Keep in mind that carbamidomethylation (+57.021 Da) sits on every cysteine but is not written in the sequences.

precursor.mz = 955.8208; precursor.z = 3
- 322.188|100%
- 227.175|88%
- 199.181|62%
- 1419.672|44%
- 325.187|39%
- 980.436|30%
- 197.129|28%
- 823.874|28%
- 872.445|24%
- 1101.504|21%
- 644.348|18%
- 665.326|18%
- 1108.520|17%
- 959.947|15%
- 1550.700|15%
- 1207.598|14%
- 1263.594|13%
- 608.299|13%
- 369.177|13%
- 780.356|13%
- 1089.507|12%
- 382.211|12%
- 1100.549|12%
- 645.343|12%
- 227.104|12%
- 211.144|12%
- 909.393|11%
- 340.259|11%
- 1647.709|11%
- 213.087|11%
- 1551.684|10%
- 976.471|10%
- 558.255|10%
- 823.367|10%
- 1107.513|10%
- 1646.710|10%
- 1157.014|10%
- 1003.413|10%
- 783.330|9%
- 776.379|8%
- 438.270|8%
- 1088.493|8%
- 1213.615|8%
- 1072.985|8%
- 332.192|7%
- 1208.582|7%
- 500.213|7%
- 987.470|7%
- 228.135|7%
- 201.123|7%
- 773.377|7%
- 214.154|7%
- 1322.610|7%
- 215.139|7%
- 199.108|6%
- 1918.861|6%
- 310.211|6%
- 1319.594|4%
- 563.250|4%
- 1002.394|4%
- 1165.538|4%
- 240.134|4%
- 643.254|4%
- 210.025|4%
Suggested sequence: IILPVQGPEPAAEMPDVKAEDEVDFR
Confidence: 99%
PTMs: none; Chemical formula: C127H201N31O42S; Monoisotopic mass: 2864.4266 Da; Mass error: +4.9 ppm; Measured neutral mass: 2864.441 Da; Stretches of unproven order: P4-V5, P8-E9, P10-E13, E22-D24, F25-R26
Peaks accounted for: internal PV (197.129) | internal PE-28 (199.108) | a2 (199.181) | internal LP (211.144) | internal PD (213.087) | internal PE (227.104) | b2 (227.175) | internal VQ (228.135) | internal PAA (240.134) | internal LPV (310.211) | y2 (322.188) | internal PVQ (325.187) | b3 (340.259) | internal EPAA (369.177) | internal PVQG (382.211) | internal LPVQ (438.270) | internal PVQGPE (608.299) | y5 (665.326) | y6 (780.356) | y7 (909.393) | y17^2+ (959.947) | y8 (980.436) | y19^2+ (1072.985) | y20^2+ (1101.504) | y9 (1108.520) | y21-17^2+ (1157.014) | y21^2+ (1165.538) | y10 (1207.598) | y23^2+ (1263.594) | y11 (1322.610) | y12 (1419.672) | y13 (1550.700) | y17 (1918.861)

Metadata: Sample from Homo sapiens. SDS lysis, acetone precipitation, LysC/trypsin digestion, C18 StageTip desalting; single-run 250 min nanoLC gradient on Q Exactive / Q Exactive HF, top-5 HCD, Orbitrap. Sample conditions: material: cell line; strain: OVCAR3. Proteolysis: trypsin. Fragmented by HCD.